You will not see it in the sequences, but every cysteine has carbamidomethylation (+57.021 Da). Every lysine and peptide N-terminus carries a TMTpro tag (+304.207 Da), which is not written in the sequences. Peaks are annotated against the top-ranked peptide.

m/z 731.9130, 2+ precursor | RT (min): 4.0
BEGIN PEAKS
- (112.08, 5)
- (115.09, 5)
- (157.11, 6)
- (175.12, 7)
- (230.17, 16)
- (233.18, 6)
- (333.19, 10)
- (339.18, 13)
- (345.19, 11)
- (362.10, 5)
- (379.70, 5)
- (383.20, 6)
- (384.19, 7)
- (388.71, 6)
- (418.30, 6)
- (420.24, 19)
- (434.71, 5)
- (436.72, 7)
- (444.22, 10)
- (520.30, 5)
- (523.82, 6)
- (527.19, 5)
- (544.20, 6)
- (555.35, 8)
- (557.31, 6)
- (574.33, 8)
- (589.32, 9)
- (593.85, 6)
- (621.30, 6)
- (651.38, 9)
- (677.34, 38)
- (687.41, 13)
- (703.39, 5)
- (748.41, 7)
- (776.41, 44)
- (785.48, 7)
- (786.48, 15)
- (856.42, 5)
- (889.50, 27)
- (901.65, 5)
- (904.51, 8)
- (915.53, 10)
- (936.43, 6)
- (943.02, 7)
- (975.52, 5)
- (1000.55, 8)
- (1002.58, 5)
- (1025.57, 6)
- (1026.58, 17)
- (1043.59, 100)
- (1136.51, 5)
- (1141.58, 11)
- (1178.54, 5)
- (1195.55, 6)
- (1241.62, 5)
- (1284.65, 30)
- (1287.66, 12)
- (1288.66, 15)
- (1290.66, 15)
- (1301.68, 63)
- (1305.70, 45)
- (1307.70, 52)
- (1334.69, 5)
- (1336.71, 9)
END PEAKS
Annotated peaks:
157.11,y1-H2O+
175.12,y1+
333.19,y3+
420.24,b1+
444.22,y4-NH3+
520.30,a2+
557.31,y5-NH3+
574.33,y5+
677.34,b3+
687.41,y6+
748.41,a4+
776.41,b4+
786.48,y7+
889.50,b5+
915.53,y8+
1002.58,b6+
1025.57,y9-H2O+
1026.58,y9-NH3+
1043.59,y9+
Ranking: {"DQEVLLQTGR": "99%"}
Mods: only the fixed ones
Calculated monoisotopic mass: 1461.8112 Da
Explained intensity: 42%
Cleavages seen: 8 of 9
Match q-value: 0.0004
Source protein: Rap1 GTPase-GDP dissociation stimulator 1 (RAP1GDS1, P52306)
Residues: 102-111
Species: Homo sapiens

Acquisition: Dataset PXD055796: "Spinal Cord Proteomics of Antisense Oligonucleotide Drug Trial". Sample source (organism): Homo sapiens. Experimental condition: run type: fraction series; material: spinal cord tissue; extract: high-pH reversed-phase peptide fraction; fraction: 57. Enzyme: trypsin. Instrument = Orbitrap Astral; fragmentation = HCD.